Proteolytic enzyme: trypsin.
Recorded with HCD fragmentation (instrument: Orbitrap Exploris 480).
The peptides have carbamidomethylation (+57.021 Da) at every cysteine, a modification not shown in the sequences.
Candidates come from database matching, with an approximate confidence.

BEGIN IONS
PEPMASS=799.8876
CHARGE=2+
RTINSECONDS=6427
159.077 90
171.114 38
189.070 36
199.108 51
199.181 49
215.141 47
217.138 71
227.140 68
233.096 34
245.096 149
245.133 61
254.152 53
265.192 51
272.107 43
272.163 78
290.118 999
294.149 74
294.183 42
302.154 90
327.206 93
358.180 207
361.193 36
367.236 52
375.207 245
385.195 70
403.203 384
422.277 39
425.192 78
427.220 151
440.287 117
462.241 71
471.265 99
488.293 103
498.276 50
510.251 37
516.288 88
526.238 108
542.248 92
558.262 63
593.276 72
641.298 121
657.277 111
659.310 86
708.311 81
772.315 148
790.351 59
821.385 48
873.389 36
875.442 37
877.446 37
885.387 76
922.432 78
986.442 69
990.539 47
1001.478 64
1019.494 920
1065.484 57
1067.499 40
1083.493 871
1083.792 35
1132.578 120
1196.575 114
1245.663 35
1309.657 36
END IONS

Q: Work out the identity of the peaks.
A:
294.15: y2 +M[Oxidation]K
425.19: y3 +M
526.24: y4 +T
657.28: y5 +M
772.32: y6 +D
885.39: y7 +L
986.44: y8 +T
1083.49: y9 +P
542.25: y9++
1196.58: y10 +L
1309.66: y11 +L
159.08: b2 +TG
290.12: b3 +M
403.20: b4 +L
516.29: b5 +L
361.19: y3-CH4SO
462.24: y4-CH4SO
708.31: y6-CH4SO
1019.49: y9-CH4SO
1065.48: y9-H2O
510.25: y9-CH4SO++
1132.58: y10-CH4SO
1245.66: y11-CH4SO
272.11: b3-H2O
385.20: b4-H2O
498.28: b5-H2O
375.21: a4
488.29: a5
171.11: PT-CO internal
189.07: GM internal
199.11: PT internal
215.14: TL internal
217.14: ML-CO internal
233.10: MT internal
245.13: ML internal
302.15: GML internal
427.22: PTLD internal
558.26: PTLDM internal
659.31: PTLDMT internal

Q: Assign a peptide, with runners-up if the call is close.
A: TGMLLPTLDMTMM[Oxidation]K (prob. 95%); alternatively TGMLLPTLDMTM[Oxidation]MK (prob. 5%)
The fragments leave the site open.

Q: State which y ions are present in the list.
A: y2, y3, y4, y5, y6, y7, y8, y9, y10 and y11.

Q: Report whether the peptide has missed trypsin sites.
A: No, none.